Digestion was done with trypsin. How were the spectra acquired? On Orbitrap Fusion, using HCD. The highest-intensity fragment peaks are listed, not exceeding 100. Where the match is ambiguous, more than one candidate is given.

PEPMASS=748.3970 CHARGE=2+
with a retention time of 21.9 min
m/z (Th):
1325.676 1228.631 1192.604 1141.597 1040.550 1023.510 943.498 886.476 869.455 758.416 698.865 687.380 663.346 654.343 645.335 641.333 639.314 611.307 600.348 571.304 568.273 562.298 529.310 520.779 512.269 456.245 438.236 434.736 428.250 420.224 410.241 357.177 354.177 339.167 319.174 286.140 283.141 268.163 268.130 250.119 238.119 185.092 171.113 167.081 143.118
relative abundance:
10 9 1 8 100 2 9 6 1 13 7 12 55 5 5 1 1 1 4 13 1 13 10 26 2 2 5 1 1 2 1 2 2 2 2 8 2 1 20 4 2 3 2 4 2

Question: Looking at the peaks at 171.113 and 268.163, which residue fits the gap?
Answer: The two peaks differ by 97.050; this matches proline (P), residue mass 97.053.

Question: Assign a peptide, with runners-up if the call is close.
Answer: VAPSTPGQASAPIGSR [99%]

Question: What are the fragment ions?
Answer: a2 (143.118), PS-H2O internal (167.081), b2 (171.113), PS internal (185.092), PST-H2O internal (268.130), b3 (268.163), PGQ internal (283.141), PST internal (286.140), y3 (319.174), PGQA internal (354.177), APST internal (357.177), a5 (428.250), y9-H2O^2 (434.736), b5-H2O (438.236), b5 (456.245), y11-NH3^2 (512.269), y11^2 (520.779), y5 (529.310), y12-H2O^2 (562.298), PSTPGQ internal (568.273), y12^2 (571.304), y6 (600.348), y14-H2O^2 (654.343), y14^2 (663.346), y7 (687.380), y15^2 (698.865), y8 (758.416), y9-NH3 (869.455), y9 (886.476), y10 (943.498), y11 (1040.550), y12 (1141.597), y13 (1228.631), y14 (1325.676)